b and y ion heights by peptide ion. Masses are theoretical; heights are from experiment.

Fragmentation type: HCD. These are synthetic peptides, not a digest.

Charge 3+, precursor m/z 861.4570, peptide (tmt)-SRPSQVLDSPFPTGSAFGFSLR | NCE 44
<pre>
175.119;42 = y1
237.155;2 = b2 2+
285.682;1 = b3 2+
288.203;8 = y2
317.202;6 = b1
329.198;8 = b4 2+
363.700;1 = y6 2+
375.235;7 = y3
393.227;29 = b5 2+
442.761;21 = b6 2+
473.303;14 = b2
499.303;19 = b7 2+
522.303;4 = y4
556.817;100 = b8 2+
579.325;14 = y5
600.333;16 = b9 2+
648.859;8 = b10 2+
657.388;10 = b4
692.356;2 = y13 2+
726.393;13 = y6
785.447;17 = b5
797.430;10 = y7
884.515;19 = b6
893.470;2 = b15 2+
941.484;28 = y9
997.599;6 = b7
1042.532;30 = y10
1104.568;1 = b19 2+
1112.626;62 = b8
1139.584;45 = y11
1199.658;8 = b9
1286.653;8 = y12
1383.706;6 = y13
1470.738;6 = y14
1585.765;1 = y15
</pre>

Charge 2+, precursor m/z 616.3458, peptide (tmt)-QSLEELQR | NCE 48
<pre>
175.119;100 = y1
303.178;14 = y2
358.229;51 = b1
416.262;27 = y3
445.261;66 = b2
545.304;15 = y4
558.345;35 = b3
674.347;3 = y5
687.387;50 = b4
787.431;3 = y6
816.430;22 = b5
874.463;5 = y7
</pre>

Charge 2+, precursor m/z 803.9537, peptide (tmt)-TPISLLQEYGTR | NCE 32
<pre>
175.119;9 = y1
331.218;79 = b1
333.188;2 = y3
428.271;1 = b2
496.251;20 = y4
541.355;7 = b3
625.294;2 = y5
628.387;7 = b4
638.848;4 = y11 2+
741.471;11 = b5
753.353;5 = y6
854.555;9 = b6
866.437;6 = y7
979.521;5 = y8
982.613;6 = b7
1066.553;15 = y9
1111.656;14 = b8
1179.637;4 = y10
1274.719;3 = b9
1276.690;100 = y11
1331.741;2 = b10
</pre>

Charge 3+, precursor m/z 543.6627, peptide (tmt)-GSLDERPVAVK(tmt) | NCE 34
<pre>
287.192;1 = b1
371.755;3 = y5 2+
374.224;1 = b2
376.276;5 = y1
444.243;18 = b6 2+
449.805;9 = y6 2+
475.344;4 = y2
487.308;2 = b3
514.327;100 = y7 2+
546.381;6 = y3
602.335;40 = b4
731.377;1 = b5
742.502;8 = y5
</pre>

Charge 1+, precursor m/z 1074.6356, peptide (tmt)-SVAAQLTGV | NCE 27
<pre>
276.155;1 = y3
317.202;11 = b1
389.239;1 = y4
416.271;29 = b2
487.308;43 = b3
517.298;2 = y5
558.345;52 = b4
659.372;1 = y7
686.403;100 = b5
758.441;2 = y8
799.488;99 = b6
900.535;70 = b7
957.557;19 = b8
</pre>

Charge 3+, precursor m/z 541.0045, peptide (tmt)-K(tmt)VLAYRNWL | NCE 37
<pre>
132.102;13 = y1
294.218;79 = b1 2+
318.181;11 = y2
343.752;63 = b2 2+
400.294;81 = b3 2+
435.812;100 = b4 2+
517.344;60 = b5 2+
588.325;8 = y4
595.395;16 = b6 2+
652.416;11 = b7 2+
751.389;16 = y5
822.426;59 = y6
870.618;5 = b4
935.510;38 = y7
1034.578;36 = y8
</pre>

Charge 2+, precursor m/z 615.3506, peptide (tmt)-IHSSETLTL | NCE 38
<pre>
132.102;18 = y1
233.150;69 = y2
327.692;31 = b4 2+
343.254;38 = b1
392.214;100 = b5 2+
442.737;100 = b6 2+
480.313;74 = b2
499.279;8 = b7 2+
567.345;38 = b3
654.377;26 = b4
783.420;59 = b5
997.552;8 = b7
</pre>

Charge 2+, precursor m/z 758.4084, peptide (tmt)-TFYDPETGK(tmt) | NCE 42
<pre>
331.218;93 = b1
376.276;26 = y1
433.297;37 = y2
478.286;48 = b2
534.345;43 = y3
641.350;19 = b3
663.387;8 = y4
756.377;84 = b4
760.440;100 = y5
853.429;1 = b5
875.467;6 = y6
982.472;3 = b6
1038.531;2 = y7
1185.599;1 = y8
</pre>

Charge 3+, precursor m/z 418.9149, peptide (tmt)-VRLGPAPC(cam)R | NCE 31
<pre>
175.119;100 = y1
216.605;8 = y3 2+
243.174;18 = b2 2+
300.650;15 = y5 2+
328.226;11 = b4 2+
329.239;9 = b1
412.271;68 = b6 2+
432.202;54 = y3
460.798;5 = b7 2+
463.753;19 = y8 2+
503.239;17 = y4
540.813;24 = b8 2+
600.292;29 = y5
657.314;21 = y6
770.398;10 = y7
823.535;5 = b6
</pre>

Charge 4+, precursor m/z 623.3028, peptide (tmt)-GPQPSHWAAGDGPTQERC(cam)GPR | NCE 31
<pre>
175.119;2 = y1
272.172;2 = y2
287.192;2 = b1
323.166;2 = y5 2+
329.193;1 = y3
417.227;47 = b6 2+
489.224;2 = y4
510.267;31 = b7 2+
512.303;27 = b3
545.785;28 = b8 2+
550.767;1 = y9 2+
579.278;95 = y10 2+
581.304;13 = b9 2+
598.941;19 = y16 3+
609.815;3 = b10 2+
636.791;3 = y11 2+
645.325;1 = y5
660.303;5 = y18 3+
665.302;21 = y12 2+
667.328;24 = b11 2+
695.839;5 = b12 2+
696.388;37 = b5
700.820;51 = y13 2+
735.340;1 = y20 3+
736.339;100 = y14 2+
740.346;2 = b19 3+
772.697;1 = b20 3+
829.379;84 = y15 2+
833.447;18 = b6
897.908;12 = y16 2+
923.440;1 = b16 2+
941.424;4 = y17 2+
989.951;3 = y18 2+
1157.548;2 = y10
1158.542;1 = b20 2+
</pre>

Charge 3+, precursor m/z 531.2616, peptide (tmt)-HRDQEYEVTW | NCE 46
<pre>
205.097;70 = y1
306.145;13 = y2
319.682;75 = b3 2+
367.229;18 = b1
383.712;28 = b4 2+
448.233;100 = b5 2+
523.330;7 = b2
529.764;54 = b6 2+
594.286;50 = b7 2+
638.357;16 = b3
766.416;15 = b4
895.458;35 = b5
1058.522;16 = b6
1187.564;13 = b7
</pre>

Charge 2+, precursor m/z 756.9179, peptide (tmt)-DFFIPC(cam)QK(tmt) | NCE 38
<pre>
345.197;36 = b1
376.276;14 = y1
381.212;3 = y4 2+
492.266;37 = b2
504.334;10 = y2
639.334;75 = b3
664.365;10 = y3
752.418;36 = b4
761.418;100 = y4
874.502;8 = y5
1021.570;3 = y6
1168.639;3 = y7
</pre>

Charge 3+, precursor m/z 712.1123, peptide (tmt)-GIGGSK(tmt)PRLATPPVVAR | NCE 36
<pre>
175.119;100 = y1
246.156;4 = y2
271.176;3 = y5 2+
287.192;13 = b1
400.276;9 = b2
479.808;12 = b6 2+
514.319;3 = b4
588.864;10 = y11 2+
606.385;8 = b8 2+
638.398;15 = y6
698.445;20 = b10 2+
739.446;7 = y7
748.969;15 = b11 2+
767.493;7 = y12 2+
810.483;10 = y8
811.009;4 = y13 2+
846.022;7 = b13 2+
868.031;28 = y15 2+
895.556;55 = b14 2+
924.573;11 = y16 2+
945.090;35 = b15 2+
958.609;7 = b6
980.609;82 = b16 2+
</pre>

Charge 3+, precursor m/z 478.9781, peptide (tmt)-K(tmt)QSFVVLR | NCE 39
<pre>
175.119;100 = y1
288.203;6 = y2
294.218;13 = b1 2+
358.247;12 = b2 2+
387.271;8 = y3
401.763;30 = b3 2+
475.297;84 = b4 2+
486.340;8 = y4
524.831;89 = b5 2+
574.366;39 = b6 2+
587.428;2 = b1
630.908;9 = b7 2+
633.408;5 = y5
720.440;6 = y6
848.499;7 = y7
949.587;2 = b4
1048.656;3 = b5
</pre>